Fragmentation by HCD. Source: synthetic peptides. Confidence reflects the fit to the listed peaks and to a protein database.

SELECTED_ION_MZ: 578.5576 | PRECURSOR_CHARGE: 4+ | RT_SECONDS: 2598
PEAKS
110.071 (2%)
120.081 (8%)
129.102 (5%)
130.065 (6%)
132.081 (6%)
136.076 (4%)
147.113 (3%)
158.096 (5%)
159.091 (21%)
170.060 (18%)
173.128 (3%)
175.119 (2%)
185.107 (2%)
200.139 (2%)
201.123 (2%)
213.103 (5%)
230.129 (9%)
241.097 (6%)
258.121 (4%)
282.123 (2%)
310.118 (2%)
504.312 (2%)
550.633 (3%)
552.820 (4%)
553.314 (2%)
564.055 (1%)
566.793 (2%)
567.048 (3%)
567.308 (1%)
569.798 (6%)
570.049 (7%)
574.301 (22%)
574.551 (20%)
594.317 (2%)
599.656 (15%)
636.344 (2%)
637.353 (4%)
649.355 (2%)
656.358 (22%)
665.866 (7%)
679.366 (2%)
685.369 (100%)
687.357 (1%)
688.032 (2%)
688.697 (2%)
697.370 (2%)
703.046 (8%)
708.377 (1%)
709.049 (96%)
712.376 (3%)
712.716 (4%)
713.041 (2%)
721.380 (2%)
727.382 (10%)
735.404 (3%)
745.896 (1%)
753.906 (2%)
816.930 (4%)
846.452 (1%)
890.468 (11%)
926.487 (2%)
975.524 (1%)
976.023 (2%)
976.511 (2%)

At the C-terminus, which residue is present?
Residue: arginine (R).

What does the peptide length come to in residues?
19 residues in total.

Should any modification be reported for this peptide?
No modifications to list.

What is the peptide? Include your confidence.
  WASGIFYRPEQLARLGQYR, probability 99%

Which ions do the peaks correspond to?
120.081 -> Imm-F; 136.076 -> Imm-Y; 159.091 -> Imm-W; 175.119 -> y1; 230.129 -> a2; 258.121 -> b2; 550.633 -> y13+++; 552.820 -> y9++; 574.301 -> precursor-NH3++++; 574.551 -> precursor-NH3++++ iso1; 599.656 -> y14+++; 636.344 -> y5; 637.353 -> y15+++; 656.358 -> y16+++; 665.866 -> y11++; 685.369 -> y17+++; 709.049 -> y18+++; 713.041 -> b18+++; 735.404 -> y12-NH3++; 816.930 -> y13-NH3++; 846.452 -> y7-NH3; 890.468 -> y14-NH3++; 975.524 -> y16-NH3++; 976.023 -> y16-NH3++ iso1